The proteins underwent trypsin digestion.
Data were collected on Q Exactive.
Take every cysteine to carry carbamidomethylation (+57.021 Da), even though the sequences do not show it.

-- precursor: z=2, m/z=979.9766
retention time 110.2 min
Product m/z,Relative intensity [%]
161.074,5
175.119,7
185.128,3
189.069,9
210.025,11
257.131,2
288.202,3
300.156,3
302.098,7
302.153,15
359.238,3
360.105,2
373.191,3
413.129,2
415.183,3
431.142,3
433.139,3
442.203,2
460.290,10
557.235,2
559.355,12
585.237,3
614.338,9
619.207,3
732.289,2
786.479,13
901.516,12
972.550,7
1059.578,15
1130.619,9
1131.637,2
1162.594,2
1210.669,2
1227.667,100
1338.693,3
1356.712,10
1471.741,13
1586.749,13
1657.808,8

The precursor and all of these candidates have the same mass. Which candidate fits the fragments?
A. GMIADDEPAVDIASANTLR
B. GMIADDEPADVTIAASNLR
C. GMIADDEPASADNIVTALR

Option C, GMIADDEPASADNIVTALR. Matched b and y ions by option: 14 for A, 14 for B and 20 for C.

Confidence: 0.99
Peak labels: 175.119 y1 +R, 288.202 y2 +L, 359.238 y3 +A, 460.290 y4 +T, 559.355 y5 +V, 786.479 y7 +NI, 901.516 y8 +D, 972.550 y9 +A, 1059.578 y10 +S, 1130.619 y11 +A, 1227.667 y12 +P, 614.338 y12++, 1356.712 y13 +E, 1471.741 y14 +D, 1586.749 y15 +D, 1657.808 y16 +A, 189.069 b2 +GM, 302.153 b3 +I, 373.191 b4 +A, 732.289 b7 +DDE, 1338.693 y13-H2O, 585.237 b6-H2O, 161.074 a2, 185.128 IA internal, 300.156 IAD internal, 302.098 ADD internal, 360.105 DDE internal, 415.183 IADD internal, 431.142 ADDE internal